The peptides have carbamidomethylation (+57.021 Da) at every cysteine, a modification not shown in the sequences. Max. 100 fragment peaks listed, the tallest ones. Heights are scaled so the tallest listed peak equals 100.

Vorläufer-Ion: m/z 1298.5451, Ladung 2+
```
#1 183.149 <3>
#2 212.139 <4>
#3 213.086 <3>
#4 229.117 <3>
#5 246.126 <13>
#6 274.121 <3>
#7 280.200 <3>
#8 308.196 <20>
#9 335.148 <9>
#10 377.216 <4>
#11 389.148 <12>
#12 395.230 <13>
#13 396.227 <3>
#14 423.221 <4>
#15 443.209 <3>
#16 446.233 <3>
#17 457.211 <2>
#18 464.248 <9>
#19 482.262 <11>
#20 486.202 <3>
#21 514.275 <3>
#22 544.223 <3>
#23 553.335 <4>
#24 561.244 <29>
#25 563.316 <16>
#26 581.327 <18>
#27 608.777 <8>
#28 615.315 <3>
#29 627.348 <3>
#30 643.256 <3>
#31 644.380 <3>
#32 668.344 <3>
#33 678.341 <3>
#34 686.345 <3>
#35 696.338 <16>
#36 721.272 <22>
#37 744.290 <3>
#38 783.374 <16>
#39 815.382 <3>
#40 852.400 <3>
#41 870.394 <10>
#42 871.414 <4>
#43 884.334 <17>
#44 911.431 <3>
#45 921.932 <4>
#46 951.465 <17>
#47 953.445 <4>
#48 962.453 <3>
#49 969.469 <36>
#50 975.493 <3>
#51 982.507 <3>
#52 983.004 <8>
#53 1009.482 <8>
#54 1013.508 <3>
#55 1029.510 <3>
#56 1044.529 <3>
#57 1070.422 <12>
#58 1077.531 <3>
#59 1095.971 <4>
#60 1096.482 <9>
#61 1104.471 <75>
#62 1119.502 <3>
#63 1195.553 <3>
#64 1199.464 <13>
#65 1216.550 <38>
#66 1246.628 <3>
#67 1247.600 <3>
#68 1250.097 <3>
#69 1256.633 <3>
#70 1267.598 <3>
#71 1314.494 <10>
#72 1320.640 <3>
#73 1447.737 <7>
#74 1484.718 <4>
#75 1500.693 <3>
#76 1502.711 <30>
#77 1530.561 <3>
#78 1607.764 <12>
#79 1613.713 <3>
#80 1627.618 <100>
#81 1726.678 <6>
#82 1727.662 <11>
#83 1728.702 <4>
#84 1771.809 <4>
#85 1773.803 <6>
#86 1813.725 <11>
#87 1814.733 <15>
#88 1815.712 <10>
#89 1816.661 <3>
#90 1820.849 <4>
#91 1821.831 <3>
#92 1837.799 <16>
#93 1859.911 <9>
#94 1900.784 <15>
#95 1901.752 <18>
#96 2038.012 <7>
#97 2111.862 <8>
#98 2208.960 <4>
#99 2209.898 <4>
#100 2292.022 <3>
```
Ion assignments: 213.086 [internal DP]; 229.117 [internal LD]; 246.126 [a2]; 274.121 [b2]; 308.196 [internal PPL]; 335.148 [y2]; 389.148 [b3]; 395.230 [internal PPLS]; 423.221 [internal LDPP]; 482.262 [internal PPLSS]; 486.202 [b4]; 544.223 [y4-NH3]; 561.244 [y4]; 581.327 [internal PPLSSV]; 668.344 [a6]; 678.341 [b6-H2O]; 696.338 [b6]; 721.272 [y5]; 783.374 [b7]; 852.400 [b8-H2O]; 870.394 [b8]; 884.334 [y6]; 951.465 [b9-H2O]; 969.469 [b9]; 1070.422 [y7]; 1095.971 [y18-NH3(2+)]; 1096.482 [y18-NH3(2+) M+1]; 1104.471 [y18(2+)]; 1199.464 [y8]; 1314.494 [y9]; 1530.561 [y11]; 1627.618 [y12]; 1726.678 [y13]; 1813.725 [y14]; 1814.733 [y14 M+1]
Best hit: CLDPPLSSVPSEDEWYCPECR (confidence 99%)
Mods: only the fixed ones | Chemical formula: C110H162N28O39S3 | Calculated mass: 2595.0716 Da | Matched intensity: 58% | Bonds covered: 15 of 20 | Measured neutral mass: 2595.076 Da | Stretches of unproven order: C1-L2, P5-L6, S11-E12, P18-E19, C20-R21

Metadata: Organism of origin: Homo sapiens. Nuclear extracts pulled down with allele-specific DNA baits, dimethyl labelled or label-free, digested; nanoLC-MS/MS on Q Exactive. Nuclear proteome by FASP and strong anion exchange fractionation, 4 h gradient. Sample conditions: strain: LoVo. The fragments were produced by HCD.